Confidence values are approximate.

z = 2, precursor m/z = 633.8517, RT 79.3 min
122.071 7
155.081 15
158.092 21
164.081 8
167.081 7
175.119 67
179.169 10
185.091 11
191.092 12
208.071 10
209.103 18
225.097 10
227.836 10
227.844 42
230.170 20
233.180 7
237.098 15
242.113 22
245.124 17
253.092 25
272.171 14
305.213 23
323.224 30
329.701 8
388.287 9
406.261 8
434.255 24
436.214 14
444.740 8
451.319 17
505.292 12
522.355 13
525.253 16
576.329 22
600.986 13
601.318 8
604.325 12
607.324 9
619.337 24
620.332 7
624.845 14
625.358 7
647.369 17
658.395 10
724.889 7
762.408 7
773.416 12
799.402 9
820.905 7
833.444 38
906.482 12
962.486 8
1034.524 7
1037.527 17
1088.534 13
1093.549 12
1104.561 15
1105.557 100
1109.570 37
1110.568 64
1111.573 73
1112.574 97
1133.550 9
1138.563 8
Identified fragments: [(175.12, "y1+ +R"), (620.33, "y6+"), (762.41, "y8+ +AA"), (833.44, "y9+ +A"), (434.26, "b1+ +[TMTpro]-E"), (505.29, "b2+ +A"), (576.33, "b3+ +A"), (647.37, "b4+ +A"), (906.48, "b7+ +TTG"), (158.09, "y1-NH3+"), (245.12, "y2-NH3+"), (406.26, "a1+"), (624.85, "precursor-H2O++"), (305.21, "tag ion")]
Plausible peptides: {"[TMTpro]-EAAATTGVSR": "99%"}
Modified residues: a TMTpro tag on the N-terminus | Mass error: -0.9 ppm | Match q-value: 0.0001 | Organism: Homo sapiens

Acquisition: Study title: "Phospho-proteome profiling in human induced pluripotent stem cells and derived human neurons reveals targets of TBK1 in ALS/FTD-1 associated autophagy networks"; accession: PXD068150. Taxon: Homo sapiens. Sample details: method: TMTpro 18-plex, Orbitrap HCD MS2. The digest was prepared with trypsin. Fragmentation was done with HCD.